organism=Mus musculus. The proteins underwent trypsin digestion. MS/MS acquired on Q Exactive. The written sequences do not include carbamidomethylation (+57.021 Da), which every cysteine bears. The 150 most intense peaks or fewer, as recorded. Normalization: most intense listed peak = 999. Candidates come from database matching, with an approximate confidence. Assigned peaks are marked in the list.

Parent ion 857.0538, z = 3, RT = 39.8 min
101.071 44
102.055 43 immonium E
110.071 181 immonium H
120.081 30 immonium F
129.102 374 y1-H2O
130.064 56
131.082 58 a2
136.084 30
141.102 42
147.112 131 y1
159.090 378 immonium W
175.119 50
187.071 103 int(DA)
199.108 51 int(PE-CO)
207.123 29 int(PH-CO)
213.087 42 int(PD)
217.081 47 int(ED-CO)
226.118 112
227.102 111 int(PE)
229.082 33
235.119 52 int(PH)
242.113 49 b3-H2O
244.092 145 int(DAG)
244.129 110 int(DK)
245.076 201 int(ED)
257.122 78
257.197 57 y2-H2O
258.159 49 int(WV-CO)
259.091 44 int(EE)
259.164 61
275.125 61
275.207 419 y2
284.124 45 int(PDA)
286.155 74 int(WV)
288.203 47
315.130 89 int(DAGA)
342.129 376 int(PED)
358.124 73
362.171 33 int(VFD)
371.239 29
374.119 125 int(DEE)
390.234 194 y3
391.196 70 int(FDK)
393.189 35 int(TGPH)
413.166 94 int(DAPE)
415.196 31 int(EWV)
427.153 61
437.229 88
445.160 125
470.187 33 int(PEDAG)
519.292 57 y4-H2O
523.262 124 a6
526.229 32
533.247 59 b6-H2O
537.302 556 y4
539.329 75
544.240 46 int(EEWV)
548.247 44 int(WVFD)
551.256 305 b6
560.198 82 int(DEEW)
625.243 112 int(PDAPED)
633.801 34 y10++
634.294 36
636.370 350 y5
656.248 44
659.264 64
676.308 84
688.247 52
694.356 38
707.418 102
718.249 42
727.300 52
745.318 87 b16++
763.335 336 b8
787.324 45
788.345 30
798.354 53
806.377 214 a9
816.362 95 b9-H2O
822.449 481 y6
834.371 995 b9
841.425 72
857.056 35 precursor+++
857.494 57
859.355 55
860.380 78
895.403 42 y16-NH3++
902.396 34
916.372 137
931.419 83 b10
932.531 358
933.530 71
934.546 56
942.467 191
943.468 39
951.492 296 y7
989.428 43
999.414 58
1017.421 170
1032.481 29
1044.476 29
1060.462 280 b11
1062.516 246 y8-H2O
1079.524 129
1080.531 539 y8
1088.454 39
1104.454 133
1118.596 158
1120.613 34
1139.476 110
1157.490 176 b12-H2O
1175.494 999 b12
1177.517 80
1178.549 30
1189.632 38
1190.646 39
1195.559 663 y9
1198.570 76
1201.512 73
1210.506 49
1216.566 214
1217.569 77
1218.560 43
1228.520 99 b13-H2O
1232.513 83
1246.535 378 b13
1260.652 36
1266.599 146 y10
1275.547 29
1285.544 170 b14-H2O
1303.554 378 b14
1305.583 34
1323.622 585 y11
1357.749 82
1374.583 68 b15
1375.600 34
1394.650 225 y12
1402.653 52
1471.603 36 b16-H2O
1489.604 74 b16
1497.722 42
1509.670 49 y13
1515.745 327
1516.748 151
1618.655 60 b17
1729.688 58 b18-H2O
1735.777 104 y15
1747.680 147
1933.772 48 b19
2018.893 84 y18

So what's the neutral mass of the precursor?
A neutral mass of 2568.140 Da follows from (m/z − 1.00728) × 3.

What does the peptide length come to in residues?
24 residues in total.

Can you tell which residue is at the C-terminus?
That is lysine (K).

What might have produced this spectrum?
#1 ASTGPHPDAPEDAGADEEWVFDKK (prob. 0.99)

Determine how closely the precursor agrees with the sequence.
Taking 857.0541 as the calculated m/z, the error equals -0.4 ppm.

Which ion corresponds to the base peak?
For m/z 1175.494, the assignment is b12: the first 12 residues (ASTGPHPDAPED), charge 1+.